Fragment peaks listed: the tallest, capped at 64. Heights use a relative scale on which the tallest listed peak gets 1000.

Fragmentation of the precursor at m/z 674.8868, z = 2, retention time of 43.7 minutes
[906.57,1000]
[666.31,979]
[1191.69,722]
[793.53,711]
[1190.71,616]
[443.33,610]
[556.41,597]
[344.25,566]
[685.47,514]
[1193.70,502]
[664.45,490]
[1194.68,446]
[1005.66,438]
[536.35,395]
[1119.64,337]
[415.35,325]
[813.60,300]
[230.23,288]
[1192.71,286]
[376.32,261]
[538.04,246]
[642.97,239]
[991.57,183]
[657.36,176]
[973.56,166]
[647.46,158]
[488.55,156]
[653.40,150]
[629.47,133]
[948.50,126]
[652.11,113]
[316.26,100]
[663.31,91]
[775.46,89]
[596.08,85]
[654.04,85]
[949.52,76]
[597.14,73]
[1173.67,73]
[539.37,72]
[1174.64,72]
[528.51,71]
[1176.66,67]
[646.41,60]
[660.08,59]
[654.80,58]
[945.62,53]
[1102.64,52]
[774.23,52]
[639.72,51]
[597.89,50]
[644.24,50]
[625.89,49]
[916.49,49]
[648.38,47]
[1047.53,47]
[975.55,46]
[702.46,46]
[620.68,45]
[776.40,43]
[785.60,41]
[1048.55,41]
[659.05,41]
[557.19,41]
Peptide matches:
  [TMT6plex]-NVLEQC[Carbamidomethyl]K[TMT6plex] [99%]
Elemental formula: C52[13C]8H103N13[15N]2O17S
Monoisotopic mass: 1347.7586 Da
Precursor mass error: +0.3 ppm
Backbone bonds with an ion: 6 of 6
From protein: SH3 domain and tetratricopeptide repeat-containing protein 1 (SH3TC1, Q8TE82)
Position in protein: 448-454
Species: Homo sapiens
Measured neutral mass: 1347.759 Da
Assignments: a1 at 316.26; b1 at 344.25; y1 at 376.32; a2 at 415.35; b2 at 443.33; a3 at 528.51; y2 at 536.35; b3-NH3 at 539.37; b3 at 556.41; y3-H2O at 646.41; y3-NH3 at 647.46; y3-NH3 13C at 648.38; y3 at 664.45; p-H2O(2+) at 666.31; b4 at 685.47; y4-H2O at 775.46; a5 at 785.60; y4 at 793.53; b5 at 813.60; y5 at 906.57; a6 at 945.62; b6 at 973.56; y6 at 1005.66

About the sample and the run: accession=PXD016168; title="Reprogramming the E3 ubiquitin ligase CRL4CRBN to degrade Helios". The sample is from Homo sapiens. Sample conditions: run type: fraction series; strain: Jurkat; material: cells; health: T-cell acute lymphoblastic leukemia cell line; time: 4 hours; tmt channels: vehicle (DMSO) x3, ALV1 1 µM, ALV2 1 µM; fraction: 24. The proteins underwent trypsin digestion. The mass spectrometer used was Orbitrap Fusion Lumos, with CID as the fragmentation method. Fragments were measured at unit resolution, so match them within 0.5 m/z.